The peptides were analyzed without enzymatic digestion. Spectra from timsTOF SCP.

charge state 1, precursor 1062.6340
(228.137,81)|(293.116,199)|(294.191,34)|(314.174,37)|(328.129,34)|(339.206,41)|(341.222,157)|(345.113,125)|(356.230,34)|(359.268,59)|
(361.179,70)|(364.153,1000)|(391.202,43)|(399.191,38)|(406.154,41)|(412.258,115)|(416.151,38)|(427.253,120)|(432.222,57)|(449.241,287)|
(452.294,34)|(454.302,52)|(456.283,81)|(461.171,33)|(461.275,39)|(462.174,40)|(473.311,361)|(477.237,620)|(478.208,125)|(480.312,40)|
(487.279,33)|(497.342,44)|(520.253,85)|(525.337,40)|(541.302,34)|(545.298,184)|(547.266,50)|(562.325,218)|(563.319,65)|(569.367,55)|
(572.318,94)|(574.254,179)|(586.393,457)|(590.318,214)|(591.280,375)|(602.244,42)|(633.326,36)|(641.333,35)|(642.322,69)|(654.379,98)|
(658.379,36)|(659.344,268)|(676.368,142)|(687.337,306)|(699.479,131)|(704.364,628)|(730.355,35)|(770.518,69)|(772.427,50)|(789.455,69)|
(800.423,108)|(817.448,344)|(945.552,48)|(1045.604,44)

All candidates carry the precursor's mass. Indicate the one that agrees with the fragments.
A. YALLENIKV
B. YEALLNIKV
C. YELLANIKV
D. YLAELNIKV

Best fit: B

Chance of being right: 99%
Fragment ions:
  228.137 int. LN
  293.116 b2
  314.174 int. EAL
  341.222 int. LLN
  356.230 int. NIK
  359.268 y3
  364.153 b3
  412.258 int. ALLN
  427.253 int. EALL
  449.241 a4
  454.302 int. LLNI
  456.283 y4-NH3
  473.311 y4
  477.237 b4
  562.325 a5
  563.319 a5 M+1
  569.367 y5-NH3
  572.318 b5-H2O
  586.393 y5
  590.318 b5
  676.368 a6
  687.337 b6-NH3
  699.479 y6
  704.364 b6
  770.518 y7
  789.455 a7
  800.423 b7-NH3
  817.448 b7
  945.552 b8
  1045.604 p-NH3